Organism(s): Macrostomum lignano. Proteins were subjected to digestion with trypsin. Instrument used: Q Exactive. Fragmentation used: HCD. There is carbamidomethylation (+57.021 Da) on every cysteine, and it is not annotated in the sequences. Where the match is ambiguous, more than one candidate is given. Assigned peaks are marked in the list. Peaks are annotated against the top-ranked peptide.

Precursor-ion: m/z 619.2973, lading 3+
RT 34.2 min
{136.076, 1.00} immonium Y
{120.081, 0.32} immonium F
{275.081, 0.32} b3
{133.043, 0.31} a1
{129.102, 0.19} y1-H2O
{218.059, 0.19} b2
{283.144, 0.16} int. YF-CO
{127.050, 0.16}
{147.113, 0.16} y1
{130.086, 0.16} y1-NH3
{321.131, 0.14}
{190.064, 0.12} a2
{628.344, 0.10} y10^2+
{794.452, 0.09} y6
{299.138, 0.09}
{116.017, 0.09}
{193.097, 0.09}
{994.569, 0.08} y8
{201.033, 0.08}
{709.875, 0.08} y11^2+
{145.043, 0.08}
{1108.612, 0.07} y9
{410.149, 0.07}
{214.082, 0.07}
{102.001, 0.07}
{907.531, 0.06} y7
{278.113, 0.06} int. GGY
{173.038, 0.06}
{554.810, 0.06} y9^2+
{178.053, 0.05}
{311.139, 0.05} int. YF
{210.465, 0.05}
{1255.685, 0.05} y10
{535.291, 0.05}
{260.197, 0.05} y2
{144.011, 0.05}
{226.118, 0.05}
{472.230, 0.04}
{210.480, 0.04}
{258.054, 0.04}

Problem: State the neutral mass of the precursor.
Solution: Computed: 1854.870 Da. Method: (m/z − 1.00728) × 3.

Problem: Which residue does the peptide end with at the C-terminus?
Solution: K = lysine.

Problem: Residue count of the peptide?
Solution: The peptide has 15 residues.

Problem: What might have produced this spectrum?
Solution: CGGYYFNSIYRTNLK
Conf.: secure

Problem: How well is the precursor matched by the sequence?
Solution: The computed m/z is 619.2980; the error is therefore -1.2 ppm.